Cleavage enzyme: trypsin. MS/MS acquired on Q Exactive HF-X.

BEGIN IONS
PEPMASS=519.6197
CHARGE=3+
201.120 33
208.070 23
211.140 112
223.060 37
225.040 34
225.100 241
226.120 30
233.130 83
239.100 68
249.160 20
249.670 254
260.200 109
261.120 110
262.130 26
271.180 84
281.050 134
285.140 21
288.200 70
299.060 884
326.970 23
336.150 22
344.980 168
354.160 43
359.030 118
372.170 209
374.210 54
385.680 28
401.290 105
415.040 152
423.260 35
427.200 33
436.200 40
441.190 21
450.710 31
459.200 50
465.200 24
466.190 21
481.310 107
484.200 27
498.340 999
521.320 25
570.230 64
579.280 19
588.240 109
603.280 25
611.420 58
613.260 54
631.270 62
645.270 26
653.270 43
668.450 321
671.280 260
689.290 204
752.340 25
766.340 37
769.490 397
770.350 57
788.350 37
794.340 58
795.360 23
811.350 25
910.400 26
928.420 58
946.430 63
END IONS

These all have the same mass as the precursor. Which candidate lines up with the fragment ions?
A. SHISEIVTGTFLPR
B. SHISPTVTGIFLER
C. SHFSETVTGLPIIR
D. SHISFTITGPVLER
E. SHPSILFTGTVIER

C (SHFSETVTGLPIIR).

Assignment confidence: high, 99%
Ions assigned: 498.340 -> y4, 769.490 -> y7, 668.450 -> y6, 671.280 -> b6-H2O, 249.670 -> y4 2+, 225.100 -> b2, 372.170 -> b3, 689.290 -> b6, 588.240 -> b5, 481.310 -> y4-NH3, 401.290 -> y3, 271.180 -> y2-NH3, 288.200 -> y2, 570.230 -> b5-H2O, 946.430 -> b9, 611.420 -> y5, 928.420 -> b9-H2O, 770.350 -> b7-H2O, 459.200 -> b4, 354.160 -> b3-H2O, 436.200 -> b8-H2O 2+, 788.350 -> b7, 385.680 -> b7-H2O 2+, 465.200 -> int. FSET, 441.190 -> b4-H2O